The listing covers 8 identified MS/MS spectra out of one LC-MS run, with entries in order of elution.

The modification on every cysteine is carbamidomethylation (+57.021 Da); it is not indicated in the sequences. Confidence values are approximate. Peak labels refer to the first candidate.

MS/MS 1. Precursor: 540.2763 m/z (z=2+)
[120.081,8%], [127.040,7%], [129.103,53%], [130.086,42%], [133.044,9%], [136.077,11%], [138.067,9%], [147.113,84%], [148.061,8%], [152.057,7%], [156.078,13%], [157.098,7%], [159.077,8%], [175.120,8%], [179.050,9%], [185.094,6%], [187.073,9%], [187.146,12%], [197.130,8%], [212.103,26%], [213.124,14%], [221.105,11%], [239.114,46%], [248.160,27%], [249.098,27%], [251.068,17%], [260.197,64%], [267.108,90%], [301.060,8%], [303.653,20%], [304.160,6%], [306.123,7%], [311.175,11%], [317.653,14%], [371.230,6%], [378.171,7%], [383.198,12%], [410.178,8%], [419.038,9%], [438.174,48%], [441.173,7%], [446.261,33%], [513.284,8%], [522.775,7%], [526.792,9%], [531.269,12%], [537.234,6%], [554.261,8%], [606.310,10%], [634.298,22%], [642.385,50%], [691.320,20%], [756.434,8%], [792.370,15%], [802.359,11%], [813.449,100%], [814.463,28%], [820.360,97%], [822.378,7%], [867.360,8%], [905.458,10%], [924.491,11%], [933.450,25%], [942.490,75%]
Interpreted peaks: 147.113 (y1); 260.197 (y2); 446.261 (y4); 642.385 (y6); 756.434 (y7); 813.449 (y8); 942.490 (y9); 267.108 (b2); 438.174 (b4); 634.298 (b6); 317.653 (b6 2+); 691.320 (b7); 820.360 (b8); 933.450 (b9); 129.103 (y1-H2O); 130.086 (y1-NH3); 371.230 (y3-H2O); 924.491 (y9-H2O); 249.098 (b2-H2O); 306.123 (b3-H2O); 802.359 (b8-H2O); 239.114 (a2); 410.178 (a4); 792.370 (a8); 531.269 (prec-H2O 2+); 157.098 (int(VG)); 159.077 (int(EG-CO)); 187.073 (int(EG)); 197.130 (int(PV)); 212.103 (int(NP)); 311.175 (int(NPV))
Suggested sequence: HEGNPVGEIK
Confidence: 99%
Stretches of unproven order: P5-V6

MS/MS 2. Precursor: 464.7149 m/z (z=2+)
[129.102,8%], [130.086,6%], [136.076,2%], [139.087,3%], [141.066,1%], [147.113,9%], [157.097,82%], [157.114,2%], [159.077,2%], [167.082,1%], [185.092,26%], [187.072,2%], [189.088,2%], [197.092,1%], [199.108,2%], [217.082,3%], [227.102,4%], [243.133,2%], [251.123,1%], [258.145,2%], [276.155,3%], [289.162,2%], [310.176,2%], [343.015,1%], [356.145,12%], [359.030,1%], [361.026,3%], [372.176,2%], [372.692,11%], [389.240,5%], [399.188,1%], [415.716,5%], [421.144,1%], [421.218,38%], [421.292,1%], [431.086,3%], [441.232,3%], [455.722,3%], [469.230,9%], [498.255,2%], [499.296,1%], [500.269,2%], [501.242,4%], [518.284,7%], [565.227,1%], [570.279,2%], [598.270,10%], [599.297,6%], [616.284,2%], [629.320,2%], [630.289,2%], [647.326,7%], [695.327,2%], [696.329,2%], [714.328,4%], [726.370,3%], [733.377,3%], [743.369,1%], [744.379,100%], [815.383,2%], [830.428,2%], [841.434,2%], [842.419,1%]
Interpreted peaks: 147.113 (y1); 310.176 (y2); 498.255 (y4); 599.297 (y5); 714.328 (y6); 815.383 (y7); 129.102 (y1-H2O); 130.086 (y1-NH3); 696.329 (y6-H2O); 399.188 (y7-H2O 2+); 197.092 (b2-H2O); 136.076 (Y immonium)
Suggested sequence: (+42.01)-ATDTSTYK
Confidence: 90%
Stretches of unproven order: S5-T6

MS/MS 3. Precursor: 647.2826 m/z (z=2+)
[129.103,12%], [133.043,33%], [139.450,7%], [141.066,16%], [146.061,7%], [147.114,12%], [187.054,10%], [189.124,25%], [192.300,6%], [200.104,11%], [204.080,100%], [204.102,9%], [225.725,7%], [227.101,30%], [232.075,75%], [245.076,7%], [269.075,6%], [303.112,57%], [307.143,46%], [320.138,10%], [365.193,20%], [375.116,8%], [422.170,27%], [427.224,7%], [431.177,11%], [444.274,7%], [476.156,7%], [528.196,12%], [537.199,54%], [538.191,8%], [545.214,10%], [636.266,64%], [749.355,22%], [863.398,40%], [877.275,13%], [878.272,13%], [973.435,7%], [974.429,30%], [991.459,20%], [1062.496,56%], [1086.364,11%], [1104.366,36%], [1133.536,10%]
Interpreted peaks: 147.114 (y1); 307.143 (y2); 422.170 (y3); 537.199 (y4); 636.266 (y5); 749.355 (y6); 863.398 (y7); 991.459 (y8); 1062.496 (y9); 1133.536 (y10); 232.075 (b2); 303.112 (b3); 431.177 (b4); 545.214 (b5); 129.103 (y1-H2O); 973.435 (y8-H2O); 974.429 (y8-NH3); 528.196 (b5-NH3); 133.043 (a1); 204.080 (a2); 200.104 (int(AQ))
Suggested sequence: CAAQNIVDDCK
Confidence: 99%
Stretches of unproven order: none

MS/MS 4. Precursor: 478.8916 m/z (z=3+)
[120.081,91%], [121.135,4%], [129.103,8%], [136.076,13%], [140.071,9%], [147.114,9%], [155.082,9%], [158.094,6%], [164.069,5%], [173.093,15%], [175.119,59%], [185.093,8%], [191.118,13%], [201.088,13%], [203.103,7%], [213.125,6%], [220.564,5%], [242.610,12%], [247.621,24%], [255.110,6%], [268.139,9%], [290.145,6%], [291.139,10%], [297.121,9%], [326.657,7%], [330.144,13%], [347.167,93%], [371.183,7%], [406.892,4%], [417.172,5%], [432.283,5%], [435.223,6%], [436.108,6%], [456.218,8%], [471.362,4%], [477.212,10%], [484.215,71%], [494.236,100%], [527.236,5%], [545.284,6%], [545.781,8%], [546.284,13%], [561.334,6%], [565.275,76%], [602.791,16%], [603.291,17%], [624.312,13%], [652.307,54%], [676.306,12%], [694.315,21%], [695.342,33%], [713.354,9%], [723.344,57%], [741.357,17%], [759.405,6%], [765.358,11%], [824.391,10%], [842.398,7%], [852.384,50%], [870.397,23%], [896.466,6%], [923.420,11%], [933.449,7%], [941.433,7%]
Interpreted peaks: 175.119 (y1); 290.145 (y2); 347.167 (y3); 494.236 (y4); 247.621 (y4 2+); 565.275 (y5); 694.315 (y6); 765.358 (y7); 933.449 (y9); 545.284 (y10 2+); 602.791 (y11 2+); 741.357 (b7); 371.183 (b7 2+); 870.397 (b8); 941.433 (b9); 158.094 (y1-NH3); 330.144 (y3-NH3); 477.212 (y4-NH3); 676.306 (y6-H2O); 484.215 (b4-H2O); 242.610 (b4-H2O 2+); 291.139 (b5-H2O 2+); 652.307 (b6-H2O); 326.657 (b6-H2O 2+); 723.344 (b7-H2O); 852.384 (b8-H2O); 923.420 (b9-H2O); 203.103 (a2); 842.398 (a8); 173.093 (int(AE-CO)); 201.088 (int(AE)); 120.081 (F immonium); 603.291 (y11 2+ M+1)
Suggested sequence: ETDRPAAEAFGDR
Confidence: 99%
Stretches of unproven order: E1-T2, P5-A6

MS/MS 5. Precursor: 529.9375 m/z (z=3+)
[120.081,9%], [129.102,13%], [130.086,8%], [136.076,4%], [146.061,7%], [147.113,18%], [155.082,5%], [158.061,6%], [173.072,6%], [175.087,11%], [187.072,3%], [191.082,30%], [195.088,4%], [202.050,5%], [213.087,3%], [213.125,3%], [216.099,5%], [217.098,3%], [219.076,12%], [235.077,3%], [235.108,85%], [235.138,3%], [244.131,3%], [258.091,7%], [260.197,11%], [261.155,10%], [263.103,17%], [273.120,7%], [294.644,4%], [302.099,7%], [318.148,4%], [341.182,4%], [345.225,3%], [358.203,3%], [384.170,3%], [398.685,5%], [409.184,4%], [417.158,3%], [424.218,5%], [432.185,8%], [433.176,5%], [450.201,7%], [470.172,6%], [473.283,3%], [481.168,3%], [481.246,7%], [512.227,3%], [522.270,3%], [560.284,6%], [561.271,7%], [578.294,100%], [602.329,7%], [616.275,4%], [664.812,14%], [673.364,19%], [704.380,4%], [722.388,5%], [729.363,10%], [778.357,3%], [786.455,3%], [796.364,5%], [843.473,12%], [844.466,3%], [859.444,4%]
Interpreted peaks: 147.113 (y1); 260.197 (y2); 729.363 (y6); 195.088 (b2); 409.184 (b4); 522.270 (b5); 722.388 (b7); 859.444 (b8); 664.812 (b12 2+); 129.102 (y1-H2O); 130.086 (y1-NH3); 358.203 (y3-NH3); 704.380 (b7-H2O)
Suggested sequence: HGDVITVHPCPDIK
Confidence: 90%
Stretches of unproven order: H1-G2, D3-V4, T6-V7, P9-D12

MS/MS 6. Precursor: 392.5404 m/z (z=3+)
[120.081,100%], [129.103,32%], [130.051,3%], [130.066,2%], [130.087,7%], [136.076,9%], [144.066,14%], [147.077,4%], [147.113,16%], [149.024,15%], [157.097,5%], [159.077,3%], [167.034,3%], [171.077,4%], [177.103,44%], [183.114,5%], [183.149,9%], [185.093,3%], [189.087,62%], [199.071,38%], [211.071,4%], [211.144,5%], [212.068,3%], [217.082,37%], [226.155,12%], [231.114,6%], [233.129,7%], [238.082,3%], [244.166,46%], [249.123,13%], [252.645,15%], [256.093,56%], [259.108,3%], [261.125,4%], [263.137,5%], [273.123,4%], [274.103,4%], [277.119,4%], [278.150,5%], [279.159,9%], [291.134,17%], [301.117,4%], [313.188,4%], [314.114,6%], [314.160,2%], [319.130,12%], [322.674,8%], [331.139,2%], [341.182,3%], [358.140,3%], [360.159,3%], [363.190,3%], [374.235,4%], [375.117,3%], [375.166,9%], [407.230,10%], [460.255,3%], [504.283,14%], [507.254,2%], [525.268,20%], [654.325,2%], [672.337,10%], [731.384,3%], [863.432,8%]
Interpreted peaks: 147.113 (y1); 244.166 (y2); 407.230 (y3); 504.283 (y4); 252.645 (y4 2+); 863.432 (y7); 185.093 (b2); 313.188 (b3); 157.097 (b3 2+); 525.268 (b5); 263.137 (b5 2+); 672.337 (b6); 129.103 (y1-H2O); 130.087 (y1-NH3); 226.155 (y2-H2O); 507.254 (b5-H2O); 654.325 (b6-H2O); 341.182 (int(KPD)); 360.159 (int(PDF)); 120.081 (F immonium); 136.076 (Y immonium)
Suggested sequence: SPKPDFPYPK
Confidence: 99%
Stretches of unproven order: S1-P2, P4-D5

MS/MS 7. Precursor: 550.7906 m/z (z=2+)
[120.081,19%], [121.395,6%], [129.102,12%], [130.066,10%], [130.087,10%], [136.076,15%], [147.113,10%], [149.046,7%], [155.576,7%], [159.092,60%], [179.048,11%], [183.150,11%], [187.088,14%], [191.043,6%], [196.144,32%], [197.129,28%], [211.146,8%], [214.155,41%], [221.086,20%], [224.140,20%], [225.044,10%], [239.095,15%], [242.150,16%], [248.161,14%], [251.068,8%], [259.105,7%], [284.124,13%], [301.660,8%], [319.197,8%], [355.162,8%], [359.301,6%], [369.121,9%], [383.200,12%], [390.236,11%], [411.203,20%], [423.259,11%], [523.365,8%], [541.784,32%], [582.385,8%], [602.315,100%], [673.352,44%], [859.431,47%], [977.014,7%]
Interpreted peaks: 147.113 (y1); 248.161 (y2); 319.197 (y3); 390.236 (y4); 602.315 (y6); 301.660 (y6 2+); 673.352 (y7); 859.431 (y8); 242.150 (b2); 129.102 (y1-H2O); 130.087 (y1-NH3); 224.140 (b2-H2O); 411.203 (b3-NH3); 214.155 (a2); 541.784 (prec-H2O 2+); 284.124 (int(APD)); 355.162 (int(APDA)); 159.092 (W immonium)
Suggested sequence: QLWAPDAATK
Confidence: 99%
Stretches of unproven order: Q1-L2, P5-D6

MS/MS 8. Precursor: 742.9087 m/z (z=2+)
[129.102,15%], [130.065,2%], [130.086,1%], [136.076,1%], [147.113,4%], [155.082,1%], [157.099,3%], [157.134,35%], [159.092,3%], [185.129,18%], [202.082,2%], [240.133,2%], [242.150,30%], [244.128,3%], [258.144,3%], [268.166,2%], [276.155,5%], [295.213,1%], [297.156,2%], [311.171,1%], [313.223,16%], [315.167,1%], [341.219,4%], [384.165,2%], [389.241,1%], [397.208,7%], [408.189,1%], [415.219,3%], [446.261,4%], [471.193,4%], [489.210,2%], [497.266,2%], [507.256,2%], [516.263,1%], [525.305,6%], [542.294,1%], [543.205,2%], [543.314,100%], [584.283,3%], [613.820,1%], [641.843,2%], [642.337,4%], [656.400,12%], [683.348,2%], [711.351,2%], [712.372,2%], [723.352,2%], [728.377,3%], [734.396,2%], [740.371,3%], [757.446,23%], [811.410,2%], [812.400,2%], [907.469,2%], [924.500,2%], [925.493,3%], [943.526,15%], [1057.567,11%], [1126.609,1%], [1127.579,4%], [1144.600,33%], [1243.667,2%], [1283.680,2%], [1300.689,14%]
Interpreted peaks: 147.113 (y1); 276.155 (y2); 389.241 (y3); 446.261 (y4); 543.314 (y5); 656.400 (y6); 757.446 (y7); 943.526 (y8); 1057.567 (y9); 1144.600 (y10); 1243.667 (y11); 1300.689 (y12); 185.129 (b2); 242.150 (b3); 341.219 (b4); 542.294 (b6); 728.377 (b7); 129.102 (y1-H2O); 130.086 (y1-NH3); 258.144 (y2-H2O); 525.305 (y5-H2O); 1127.579 (y10-NH3); 613.820 (y11-NH3 2+); 641.843 (y12-H2O 2+); 642.337 (y12-NH3 2+); 711.351 (b7-NH3); 811.410 (b8-H2O); 812.400 (b8-NH3); 924.500 (b9-H2O); 157.134 (a2); 313.223 (a4); 734.396 (prec-NH3 2+); 155.082 (int(PG)); 157.099 (int(GV)); 202.082 (int(SN)); 244.128 (int(GVS)); 268.166 (int(IPG)); 397.208 (int(PGLE)); 489.210 (int(SNWT)); 159.092 (W immonium)
Suggested sequence: AIGVSNWTIPGLEK
Confidence: 99%
Stretches of unproven order: A1-I2

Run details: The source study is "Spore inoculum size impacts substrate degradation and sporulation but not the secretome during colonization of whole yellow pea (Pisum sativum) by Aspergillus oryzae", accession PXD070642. The study's record names Lathyrus oleraceus and Aspergillus oryzae RIB40. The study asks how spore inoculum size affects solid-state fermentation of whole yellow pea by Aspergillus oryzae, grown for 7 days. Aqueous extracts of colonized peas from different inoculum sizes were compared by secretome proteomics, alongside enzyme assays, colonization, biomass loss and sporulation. The peptides result from digestion with trypsin. The instrument in this experiment was Orbitrap Exploris 480.